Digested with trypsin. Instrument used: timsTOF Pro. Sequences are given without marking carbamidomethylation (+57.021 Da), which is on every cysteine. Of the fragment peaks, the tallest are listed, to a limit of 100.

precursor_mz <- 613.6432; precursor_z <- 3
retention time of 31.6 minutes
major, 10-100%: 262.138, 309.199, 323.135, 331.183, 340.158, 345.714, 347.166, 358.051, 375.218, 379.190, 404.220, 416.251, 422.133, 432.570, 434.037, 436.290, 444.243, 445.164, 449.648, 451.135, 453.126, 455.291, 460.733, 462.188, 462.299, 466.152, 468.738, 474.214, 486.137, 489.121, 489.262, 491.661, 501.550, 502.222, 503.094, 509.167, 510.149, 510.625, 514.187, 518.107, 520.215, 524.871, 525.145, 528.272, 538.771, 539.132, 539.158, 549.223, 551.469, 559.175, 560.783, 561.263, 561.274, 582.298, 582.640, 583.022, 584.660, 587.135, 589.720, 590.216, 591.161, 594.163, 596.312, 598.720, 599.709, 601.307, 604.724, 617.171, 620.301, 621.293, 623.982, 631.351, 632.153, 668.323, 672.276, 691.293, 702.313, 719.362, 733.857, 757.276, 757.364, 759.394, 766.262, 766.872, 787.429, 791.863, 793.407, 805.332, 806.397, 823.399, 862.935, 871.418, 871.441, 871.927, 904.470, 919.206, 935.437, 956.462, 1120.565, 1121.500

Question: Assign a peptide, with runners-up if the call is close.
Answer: {"PPIKPNAGEESVMNLDK": 0.99}

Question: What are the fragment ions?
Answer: 262.14 is y2, 340.16 is internal PNAG, 375.22 is y3, 436.29 is b4, 444.24 is b9-17^2, 489.26 is y4, 560.78 is b11^2, 561.26 is y10^2, 601.31 is b12-18^2, 620.30 is y5, 702.31 is y13^2, 719.36 is y6, 757.36 is y14-18^2, 806.40 is y7, 862.94 is y16-17^2, 871.44 is y16^2, 904.47 is b9, 935.44 is y8, 1120.57 is b11, 1121.50 is y10

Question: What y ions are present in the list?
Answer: y2, y3, y4, y5, y6, y7, y8, y10, y13 and y16.

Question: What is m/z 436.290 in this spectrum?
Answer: What appears at m/z 436.290 is b4, namely the first 4 residues (PPIK), charge 1+.

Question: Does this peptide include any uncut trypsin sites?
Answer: None were missed.

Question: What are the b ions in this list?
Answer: b4, b9 and b11.